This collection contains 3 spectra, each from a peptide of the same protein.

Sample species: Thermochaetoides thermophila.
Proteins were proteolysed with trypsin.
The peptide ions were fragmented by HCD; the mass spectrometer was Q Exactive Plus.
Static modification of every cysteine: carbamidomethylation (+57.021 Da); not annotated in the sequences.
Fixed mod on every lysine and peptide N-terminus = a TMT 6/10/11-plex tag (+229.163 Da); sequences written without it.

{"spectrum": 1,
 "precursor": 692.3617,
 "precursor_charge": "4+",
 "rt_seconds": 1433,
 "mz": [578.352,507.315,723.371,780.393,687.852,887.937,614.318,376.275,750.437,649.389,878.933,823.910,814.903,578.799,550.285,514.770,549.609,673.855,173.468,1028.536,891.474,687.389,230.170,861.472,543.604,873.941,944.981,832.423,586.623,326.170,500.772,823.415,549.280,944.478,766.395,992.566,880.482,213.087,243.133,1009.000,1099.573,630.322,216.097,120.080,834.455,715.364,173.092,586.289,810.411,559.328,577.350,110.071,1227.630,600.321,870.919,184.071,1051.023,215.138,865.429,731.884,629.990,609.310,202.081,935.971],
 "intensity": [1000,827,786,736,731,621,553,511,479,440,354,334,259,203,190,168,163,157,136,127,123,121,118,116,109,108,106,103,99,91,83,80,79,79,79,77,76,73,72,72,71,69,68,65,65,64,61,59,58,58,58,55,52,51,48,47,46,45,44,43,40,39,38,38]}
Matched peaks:
376.275	y1 +K
507.315	y2 +M
578.352	y3 +A
649.389	y4 +A
750.437	y5 +T
992.566	y7 +LE
559.328	b3 +TEV
687.389	b4 +Q
834.455	b5 +F
891.474	b6 +G
1028.536	b7 +H
514.770	b7++
1099.573	b8 +A
550.285	b8++
578.799	b9++ +G
1227.630	b10 +A
614.318	b10++
687.852	b11++ +F
723.371	b12++ +A
780.393	b13++ +N
823.910	b14++ +S
887.937	b15++ +Q
944.478	b16++ +L
1009.000	b17++ +E
861.472	y6-H2O
814.903	b14-H2O++
878.933	b15-H2O++
935.971	b16-NH3++
173.092	internal TA
184.071	internal NS-H2O
202.081	internal NS
215.138	internal LE-CO
216.097	internal SQ
243.133	internal LE
110.071	immonium H
120.080	immonium F
230.170	intact tag
944.981	b16++ M+1
Proposed peptide: TEVQFGHAGAFANSQLETAAMK (99%)

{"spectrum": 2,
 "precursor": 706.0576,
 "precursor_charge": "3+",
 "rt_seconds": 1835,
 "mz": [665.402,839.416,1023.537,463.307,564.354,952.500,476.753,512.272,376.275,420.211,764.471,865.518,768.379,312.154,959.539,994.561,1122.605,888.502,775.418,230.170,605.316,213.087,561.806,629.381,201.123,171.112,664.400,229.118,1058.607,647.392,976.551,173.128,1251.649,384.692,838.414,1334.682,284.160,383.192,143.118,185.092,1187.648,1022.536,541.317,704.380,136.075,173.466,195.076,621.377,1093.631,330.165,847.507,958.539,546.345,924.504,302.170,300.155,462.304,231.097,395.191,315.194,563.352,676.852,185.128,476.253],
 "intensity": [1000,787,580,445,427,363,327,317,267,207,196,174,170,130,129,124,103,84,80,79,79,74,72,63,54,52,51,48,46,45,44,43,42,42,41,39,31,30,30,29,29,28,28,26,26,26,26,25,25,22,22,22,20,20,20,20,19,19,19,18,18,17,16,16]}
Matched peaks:
376.275	y1 +K
463.307	y2 +S
564.354	y3 +T
665.402	y4 +T
764.471	y5 +V
865.518	y6 +T
994.561	y7 +E
1093.631	y8 +V
605.316	b3 +M[Oxidation]LD
768.379	b4 +Y
839.416	b5 +A
952.500	b6 +L
1023.537	b7 +A
1122.605	b8 +V
1251.649	b9 +E
546.345	y3-H2O
647.392	y4-H2O
847.507	y6-H2O
976.551	y7-H2O
541.317	b3-CH4SO
704.380	b4-CH4SO
775.418	b5-CH4SO
888.502	b6-CH4SO
959.539	b7-CH4SO
1058.607	b8-CH4SO
1187.648	b9-CH4SO
1334.682	b10-H2O
924.504	a6
143.118	internal AV-CO
171.112	internal AV
173.128	internal TV-CO
185.128	internal AL
201.123	internal TV
213.087	internal ET-H2O
229.118	internal LD
231.097	internal ET
284.160	internal TVT-H2O
300.155	internal AVE
302.170	internal TVT
312.154	internal VET-H2O
330.165	internal VET
136.075	immonium Y
230.170	intact tag
Proposed peptide: M[Oxidation]LDYALAVETVTTSK (99%)

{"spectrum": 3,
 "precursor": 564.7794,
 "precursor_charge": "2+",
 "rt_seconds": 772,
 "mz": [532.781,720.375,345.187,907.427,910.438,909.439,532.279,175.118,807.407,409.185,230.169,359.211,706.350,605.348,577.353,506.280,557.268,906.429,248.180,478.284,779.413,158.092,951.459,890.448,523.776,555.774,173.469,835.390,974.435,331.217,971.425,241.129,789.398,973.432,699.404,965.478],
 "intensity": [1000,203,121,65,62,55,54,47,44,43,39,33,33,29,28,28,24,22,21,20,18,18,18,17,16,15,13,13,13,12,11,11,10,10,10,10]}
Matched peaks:
175.118	y1 +R
409.185	y3 +SM[Oxidation]
359.211	b1 +E
506.280	b2 +F
605.348	b3 +V
720.375	b4 +D
807.407	b5 +S
158.092	y1-NH3
345.187	y3-CH4SO
706.350	y6-CH4SO
789.398	b5-H2O
890.448	b6-CH4SO
331.217	a1
478.284	a2
577.353	a3
779.413	a5
532.781	parent-CH4SO++
555.774	parent-H2O++
230.169	intact tag
Proposed peptide: EFVDSM[Oxidation]R (99%)

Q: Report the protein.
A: ATP citrate synthase (CTHT_0015950, G0S246, Chaetomium thermophilum).

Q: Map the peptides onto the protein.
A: TEVQFGHAGAFANSQLETAAMK (299-320), EFVDSMR (503-509), MLDYALAVETVTTSK (548-562).

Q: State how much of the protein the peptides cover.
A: Sequence coverage: 44/659 residues, 7%.